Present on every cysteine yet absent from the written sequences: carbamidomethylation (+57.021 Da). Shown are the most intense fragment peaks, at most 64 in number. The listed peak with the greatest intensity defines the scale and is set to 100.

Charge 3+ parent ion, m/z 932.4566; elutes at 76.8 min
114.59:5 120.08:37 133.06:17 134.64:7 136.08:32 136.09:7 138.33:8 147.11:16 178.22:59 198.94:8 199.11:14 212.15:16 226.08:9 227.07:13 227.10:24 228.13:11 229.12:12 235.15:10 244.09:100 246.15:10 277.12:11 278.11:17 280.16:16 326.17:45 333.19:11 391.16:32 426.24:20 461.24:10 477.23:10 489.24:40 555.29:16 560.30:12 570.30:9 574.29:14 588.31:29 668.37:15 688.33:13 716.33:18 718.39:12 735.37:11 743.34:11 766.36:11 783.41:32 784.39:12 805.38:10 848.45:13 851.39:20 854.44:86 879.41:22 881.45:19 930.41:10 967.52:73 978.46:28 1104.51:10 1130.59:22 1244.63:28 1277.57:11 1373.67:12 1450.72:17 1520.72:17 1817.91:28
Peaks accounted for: {"244.09": "b2", "854.44": "y8", "967.52": "y9", "326.17": "y6-NH3++", "489.24": "int(PEVY)", "120.08": "imm F", "391.16": "b3", "783.41": "y7", "136.08": "imm Y", "588.31": "int(PEVYV)", "1244.63": "y11", "978.46": "b8", "1817.91": "y16", "227.10": "int(PE)", "1130.59": "y10", "426.24": "y4", "716.33": "b6", "278.11": "int(NY)", "1520.72": "y13", "555.29": "y5", "212.15": "y2", "668.37": "y6", "574.29": "int(PTVFE)", "199.11": "int(PT)", "227.07": "b2-NH3", "688.33": "a6", "1373.67": "y12", "229.12": "int(EV)", "766.36": "y7-NH3", "277.12": "int(FE)", "226.08": "b2-H2O"}
Best candidate: DQFPEVYVPTVFENYIADIEVDGK[Label:13C(6)15N(2)]
Posterior probability: 0.99
Modified residues: a heavy SILAC label on K24
Calculated mass: 2794.3469 Da
Precursor error: +0.4 ppm
Explained intensity: 68%
Cleavages seen: 15 of 23
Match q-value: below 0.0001
From protein: Rho-related GTP-binding protein RhoC (RHOC, P08134)
Location: 28-51

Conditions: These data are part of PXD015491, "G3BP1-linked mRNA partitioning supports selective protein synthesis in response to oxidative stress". The material is from Homo sapiens. Recorded for this sample: strain: PC-3; material: cells; extract: streptavidin pull-down of APEX-biotinylated proteins; silac mix: light empty-vector APEX control and heavy APEX-G3BP1. The peptides come from proteins digested with trypsin. For these measurements the instrument was Orbitrap Fusion Lumos and fragmentation was done by HCD.